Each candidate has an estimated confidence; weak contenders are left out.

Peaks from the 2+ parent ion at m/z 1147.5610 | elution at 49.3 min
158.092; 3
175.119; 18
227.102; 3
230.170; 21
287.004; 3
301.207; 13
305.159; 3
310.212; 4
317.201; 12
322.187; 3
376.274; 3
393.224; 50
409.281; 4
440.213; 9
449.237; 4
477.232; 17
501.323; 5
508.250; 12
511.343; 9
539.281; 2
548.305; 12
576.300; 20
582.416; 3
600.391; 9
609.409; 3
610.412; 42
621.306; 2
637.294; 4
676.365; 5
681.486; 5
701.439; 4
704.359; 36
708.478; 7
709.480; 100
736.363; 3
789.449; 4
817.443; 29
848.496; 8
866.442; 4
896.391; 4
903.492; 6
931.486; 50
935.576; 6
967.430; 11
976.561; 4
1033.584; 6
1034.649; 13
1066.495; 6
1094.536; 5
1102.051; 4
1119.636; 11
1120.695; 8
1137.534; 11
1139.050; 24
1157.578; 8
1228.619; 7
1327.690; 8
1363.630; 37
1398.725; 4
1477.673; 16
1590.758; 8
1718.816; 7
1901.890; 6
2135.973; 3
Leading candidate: (tmt)-SC(cam)VQLNPEAVAC(cam)VEDAFR - very strong
Modifications: a TMT 6/10/11-plex tag on the N-terminus, carbamidomethylation on C2 and carbamidomethylation on C12
Bonds covered: 16 of 17
Observed mass: 2293.107 Da
Order not fixed by the main ion series: P7-E8
Marked peaks:
158.092 y(1)-NH3
175.119 y(1)
227.102 int. PE
230.170 intact tag
305.159 y(2)-NH3
317.201 b(1)
322.187 y(2)
393.224 y(3)
449.237 a(2)
477.232 b(2)
508.250 y(4)
548.305 a(3)
576.300 b(3)
637.294 y(5)
676.365 a(4)
704.359 b(4)
736.363 y(6)
789.449 a(5)
817.443 b(5)
896.391 y(7)
903.492 a(6)
931.486 b(6)
967.430 y(8)
1066.495 y(9)
1137.534 y(10)
1139.050 precursor-NH3(2+)
1157.578 b(8)
1228.619 b(9)
1327.690 b(10)
1363.630 y(12)
1398.725 b(11)
1477.673 y(13)
1590.758 y(14)
1718.816 y(15)
1901.890 b(15)

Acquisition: The sample originates from Oceanidesulfovibrio marinus. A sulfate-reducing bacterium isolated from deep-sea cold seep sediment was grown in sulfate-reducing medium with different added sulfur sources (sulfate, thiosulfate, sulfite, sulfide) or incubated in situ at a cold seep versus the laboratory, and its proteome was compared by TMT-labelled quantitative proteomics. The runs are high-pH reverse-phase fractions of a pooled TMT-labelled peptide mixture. Sample conditions: run type: fraction series; strain: CS1; material: cells. The digest was prepared with trypsin. The mass spectrometer used was Q Exactive Plus, with HCD as the fragmentation method.